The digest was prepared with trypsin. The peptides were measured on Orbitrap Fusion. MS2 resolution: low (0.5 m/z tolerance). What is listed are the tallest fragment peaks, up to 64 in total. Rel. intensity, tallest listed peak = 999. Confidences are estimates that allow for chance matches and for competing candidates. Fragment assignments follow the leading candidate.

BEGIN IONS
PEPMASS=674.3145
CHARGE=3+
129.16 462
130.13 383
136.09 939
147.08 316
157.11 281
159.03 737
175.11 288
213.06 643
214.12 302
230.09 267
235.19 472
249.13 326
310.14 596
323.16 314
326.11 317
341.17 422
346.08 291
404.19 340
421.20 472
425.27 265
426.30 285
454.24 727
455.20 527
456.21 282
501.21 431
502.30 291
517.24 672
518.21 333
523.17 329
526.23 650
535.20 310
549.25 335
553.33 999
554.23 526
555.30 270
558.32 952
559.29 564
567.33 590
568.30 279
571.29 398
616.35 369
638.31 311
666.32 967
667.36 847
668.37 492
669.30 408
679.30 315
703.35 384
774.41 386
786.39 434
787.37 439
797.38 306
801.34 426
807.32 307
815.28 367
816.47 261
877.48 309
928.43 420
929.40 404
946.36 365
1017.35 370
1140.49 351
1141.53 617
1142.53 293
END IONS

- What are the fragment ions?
  147.08	y1 +K
310.14	y2 +Y
526.23	y4 +SE
786.39	y6 +LF
801.34	y12^2
549.25	b5
807.32	b7 +EE
404.19	b7^2
136.09	imm. Y
159.03	imm. W

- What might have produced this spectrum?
  GAKYEEEWNQLFSEYK, probability 99%

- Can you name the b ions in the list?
  b5 and b7.